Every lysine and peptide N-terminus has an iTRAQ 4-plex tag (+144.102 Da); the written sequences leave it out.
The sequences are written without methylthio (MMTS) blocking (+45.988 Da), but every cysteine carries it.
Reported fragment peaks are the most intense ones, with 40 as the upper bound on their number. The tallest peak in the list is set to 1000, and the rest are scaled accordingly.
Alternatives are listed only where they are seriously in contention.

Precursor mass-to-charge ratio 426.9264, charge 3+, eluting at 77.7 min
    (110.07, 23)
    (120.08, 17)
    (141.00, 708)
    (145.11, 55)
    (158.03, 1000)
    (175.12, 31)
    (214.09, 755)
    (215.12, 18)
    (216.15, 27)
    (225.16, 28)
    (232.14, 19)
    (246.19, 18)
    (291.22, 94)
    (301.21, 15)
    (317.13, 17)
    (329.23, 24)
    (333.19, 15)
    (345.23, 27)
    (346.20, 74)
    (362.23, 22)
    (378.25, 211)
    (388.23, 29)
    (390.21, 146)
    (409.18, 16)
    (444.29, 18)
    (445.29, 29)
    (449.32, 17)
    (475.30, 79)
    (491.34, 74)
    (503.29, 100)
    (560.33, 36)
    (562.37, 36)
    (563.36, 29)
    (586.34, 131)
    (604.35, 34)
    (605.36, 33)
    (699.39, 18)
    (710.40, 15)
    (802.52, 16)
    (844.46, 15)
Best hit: STGITIALSK - confident, 99%
Chemical formula: C51[13C]6H103N13[15N]2O17
Calculated mass: 1277.7798 Da
Matched intensity: 26%
Neutral mass: 1277.757 Da
Order not shown by the fragments: none
Matched peaks: 291.22 (y1), 378.25 (y2), 491.34 (y3), 562.37 (y4), 445.29 (y7++), 232.14 (b1), 333.19 (b2), 390.21 (b3), 503.29 (b4), 604.35 (b5), 329.23 (y5-H2O++), 586.34 (b5-H2O), 475.30 (a4), 145.11 (tag ion)

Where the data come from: Organism: Acidithiobacillus ferrooxidans ATCC 53993. The study asks how the biomining acidophile Acidithiobacillus ferrooxidans ATCC 53993 copes with high cadmium concentrations. Cells grown without cadmium, cells adapted to 100 mM CdSO4 and cells given a 60 min shock in 75 mM CdSO4 were compared by iTRAQ 4-plex quantitative proteomics. The three labelled samples were pooled into one mix, which was injected three times as technical replicates. Conditions of this sample: strain: ATCC 53993; material: cells; itraq mix: control (114), adapted to 100 mM CdSO4 (115), 60 min shock in 75 mM CdSO4 (116). Protease used: trypsin. The instrument in this experiment was TripleTOF 5600.